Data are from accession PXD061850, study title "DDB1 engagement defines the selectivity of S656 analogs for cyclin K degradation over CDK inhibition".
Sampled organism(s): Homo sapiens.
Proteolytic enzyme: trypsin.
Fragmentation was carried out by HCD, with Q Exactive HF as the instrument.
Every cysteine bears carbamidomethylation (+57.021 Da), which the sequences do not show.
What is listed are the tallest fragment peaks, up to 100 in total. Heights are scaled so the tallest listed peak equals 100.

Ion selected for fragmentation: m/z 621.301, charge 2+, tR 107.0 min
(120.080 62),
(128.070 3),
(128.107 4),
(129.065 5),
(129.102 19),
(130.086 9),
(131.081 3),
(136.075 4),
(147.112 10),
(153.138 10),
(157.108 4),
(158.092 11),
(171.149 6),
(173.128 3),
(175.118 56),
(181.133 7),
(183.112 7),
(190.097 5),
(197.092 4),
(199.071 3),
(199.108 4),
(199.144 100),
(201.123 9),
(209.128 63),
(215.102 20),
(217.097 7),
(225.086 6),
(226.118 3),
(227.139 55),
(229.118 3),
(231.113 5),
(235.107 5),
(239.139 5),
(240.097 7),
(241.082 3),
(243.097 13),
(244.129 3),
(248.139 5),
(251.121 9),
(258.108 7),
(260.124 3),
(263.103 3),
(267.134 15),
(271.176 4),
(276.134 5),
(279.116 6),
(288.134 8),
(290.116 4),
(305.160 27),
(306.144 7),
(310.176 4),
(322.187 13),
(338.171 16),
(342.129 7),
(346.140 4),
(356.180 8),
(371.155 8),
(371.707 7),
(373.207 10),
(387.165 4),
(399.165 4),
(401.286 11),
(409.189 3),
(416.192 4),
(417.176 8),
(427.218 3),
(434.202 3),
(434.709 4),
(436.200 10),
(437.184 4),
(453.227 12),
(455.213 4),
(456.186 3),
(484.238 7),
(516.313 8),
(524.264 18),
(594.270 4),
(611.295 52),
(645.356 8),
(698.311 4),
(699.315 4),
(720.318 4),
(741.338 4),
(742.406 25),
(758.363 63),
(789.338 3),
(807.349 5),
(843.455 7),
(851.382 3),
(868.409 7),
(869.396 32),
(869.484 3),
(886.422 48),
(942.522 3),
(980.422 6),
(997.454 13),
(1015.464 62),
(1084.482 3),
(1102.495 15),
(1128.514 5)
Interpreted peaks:
m/z 199.144: a2
m/z 758.363: y6
m/z 209.128: b2-H2O
m/z 1015.464: y8
m/z 120.080: immonium F
m/z 175.118: y1
m/z 227.139: b2
m/z 611.295: y5
m/z 886.422: y7
m/z 869.396: y7-NH3
m/z 305.160: y2-NH3
m/z 524.264: y4
m/z 338.171: b3-H2O
m/z 1102.495: y9
m/z 322.187: y2
m/z 997.454: y8-H2O
m/z 453.227: y3
m/z 158.092: y1-NH3
m/z 436.200: y3-NH3
m/z 251.121: internal MF-CO
m/z 356.180: b3
m/z 288.134: internal FSA-H2O
m/z 240.097: internal EQ-H2O
m/z 868.409: y7-H2O
m/z 258.108: internal EQ
m/z 306.144: internal FSA
m/z 484.238: b4
m/z 217.097: internal FS-H2O
m/z 279.116: internal MF
m/z 276.134: internal QF
m/z 248.139: internal QF-CO
m/z 235.107: internal FS
m/z 157.108: y1-H2O
m/z 741.338: y6-NH3
m/z 437.184: internal FSAM
m/z 290.116: internal SAM
m/z 434.709: y7-H2O^2
m/z 594.270: y5-NH3
m/z 1084.482: y9-H2O
m/z 434.202: internal QFSA
Rank 1: (+26)-ISEQFSAMFR
Confidence in the match: fairly high, 85%
Share of listed intensity explained: 69%
Backbone bonds with an ion: 9 of 9
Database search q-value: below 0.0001
Species: Homo sapiens
Precursor neutral mass: 1240.587 Da
Stretches of unproven order: none